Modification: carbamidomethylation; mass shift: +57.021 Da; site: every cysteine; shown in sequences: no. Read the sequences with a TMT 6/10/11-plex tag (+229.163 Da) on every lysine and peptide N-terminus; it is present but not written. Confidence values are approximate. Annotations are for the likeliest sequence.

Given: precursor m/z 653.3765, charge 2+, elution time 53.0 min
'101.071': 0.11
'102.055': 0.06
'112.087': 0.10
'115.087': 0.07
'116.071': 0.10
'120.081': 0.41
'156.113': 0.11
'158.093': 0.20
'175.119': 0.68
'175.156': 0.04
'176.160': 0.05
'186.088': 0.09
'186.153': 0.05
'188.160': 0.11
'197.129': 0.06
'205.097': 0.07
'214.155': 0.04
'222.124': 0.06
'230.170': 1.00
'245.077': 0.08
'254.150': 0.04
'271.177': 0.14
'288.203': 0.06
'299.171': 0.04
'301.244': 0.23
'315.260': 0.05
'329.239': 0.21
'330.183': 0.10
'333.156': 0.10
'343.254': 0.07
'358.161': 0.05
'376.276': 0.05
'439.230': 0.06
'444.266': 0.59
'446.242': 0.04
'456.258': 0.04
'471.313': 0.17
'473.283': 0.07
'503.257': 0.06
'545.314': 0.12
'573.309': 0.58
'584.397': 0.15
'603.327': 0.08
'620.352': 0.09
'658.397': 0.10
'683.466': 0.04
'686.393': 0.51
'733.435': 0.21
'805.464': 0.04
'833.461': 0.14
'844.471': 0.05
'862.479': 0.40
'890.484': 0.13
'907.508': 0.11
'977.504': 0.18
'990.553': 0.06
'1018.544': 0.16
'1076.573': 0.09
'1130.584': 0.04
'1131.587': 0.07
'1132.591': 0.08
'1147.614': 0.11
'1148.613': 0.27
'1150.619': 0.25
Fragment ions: 175.119 y1 +R | 288.203 y2 +L | 473.283 y4 +GQ | 620.352 y5 +F | 733.435 y6 +I | 862.479 y7 +E | 977.504 y8 +D | 329.239 b1 +V | 444.266 b2 +D | 573.309 b3 +E | 686.393 b4 +I | 833.461 b5 +F | 890.484 b6 +G | 1018.544 b7 +Q | 158.093 y1-NH3 | 271.177 y2-NH3 | 456.258 y4-NH3 | 603.327 y5-NH3 | 844.471 y7-H2O | 301.244 a1 | 545.314 a3 | 658.397 a4 | 805.464 a5 | 990.553 a7 | 186.088 internal GQ | 205.097 internal FG | 245.077 internal DE | 299.171 internal GQL | 333.156 internal FGQ | 358.161 internal DEI | 446.242 internal IFGQ | 101.071 Q immonium | 102.055 E immonium | 112.087 R-NH3 immonium | 120.081 F immonium | 230.170 tag ion
Putative peptide: VDEIFGQLR [strong, 90%]
Mods: only the fixed ones | Chemical formula: C56[13C]4H97N14[15N]O17 | Theoretical neutral mass: 1304.7291 Da | Share of listed intensity explained: 74% | Backbone bonds with an ion: 8 of 8 | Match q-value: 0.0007 | Observed mass: 1304.738 Da | Order taken from the database: none

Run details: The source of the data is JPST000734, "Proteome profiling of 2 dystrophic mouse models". Organism(s): Mus musculus. The sample: strain: C57BL/6 background; material: tibialis anterior muscle; health: mixed: healthy and Duchenne muscular dystrophy models; time: 80 weeks of age; multiplexed genotypes: wild type, mdx, mdx52 (3 mice each); fraction: IEF fraction 35. The protease here was trypsin. The measurements used Q Exactive as the mass spectrometer and HCD for fragmentation.